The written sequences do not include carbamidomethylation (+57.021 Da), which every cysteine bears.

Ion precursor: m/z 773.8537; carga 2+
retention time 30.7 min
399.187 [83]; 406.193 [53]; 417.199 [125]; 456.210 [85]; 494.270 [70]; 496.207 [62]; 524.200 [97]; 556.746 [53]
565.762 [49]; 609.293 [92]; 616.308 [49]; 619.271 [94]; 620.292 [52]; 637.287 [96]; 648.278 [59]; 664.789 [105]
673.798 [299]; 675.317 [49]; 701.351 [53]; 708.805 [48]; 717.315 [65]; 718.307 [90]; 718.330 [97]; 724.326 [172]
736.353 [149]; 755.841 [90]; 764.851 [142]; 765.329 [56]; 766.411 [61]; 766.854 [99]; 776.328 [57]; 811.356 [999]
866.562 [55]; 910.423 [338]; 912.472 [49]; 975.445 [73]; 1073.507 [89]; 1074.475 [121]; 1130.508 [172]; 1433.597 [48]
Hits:
- ISSEGYVSDDYVGR [secure, 99%]
Molecular formula: C66H99N17O26
Monoisotopic mass: 1545.6947 Da
Precursor mass error: -1.2 ppm
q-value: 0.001
Assigned peaks:
- 494.270: y4
- 609.293: y5 +D
- 724.326: y6 +D
- 811.356: y7 +S
- 910.423: y8 +V
- 1073.507: y9 +Y
- 1130.508: y10 +G
- 565.762: y10++
- 673.798: y12++ +SE
- 1433.597: y13 +S
- 717.315: y13++
- 417.199: b4
- 637.287: b6 +GY
- 736.353: b7 +V
- 556.746: y10-H2O++
- 664.789: y12-H2O++
- 708.805: y13-NH3++
- 399.187: b4-H2O
- 456.210: b5-H2O
- 619.271: b6-H2O
- 718.330: b7-H2O
- 764.851: parent-H2O++
- 765.329: parent-NH3++

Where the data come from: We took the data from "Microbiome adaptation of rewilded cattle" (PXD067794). Derived from Bos taurus. Conditions of this sample: material: feces; setting: rewilded free-ranging herd, forest and coastal foraging; extract: microbial cell protein, in-gel tryptic digest. The protease used was trypsin. Analysis was carried out on timsTOF Pro.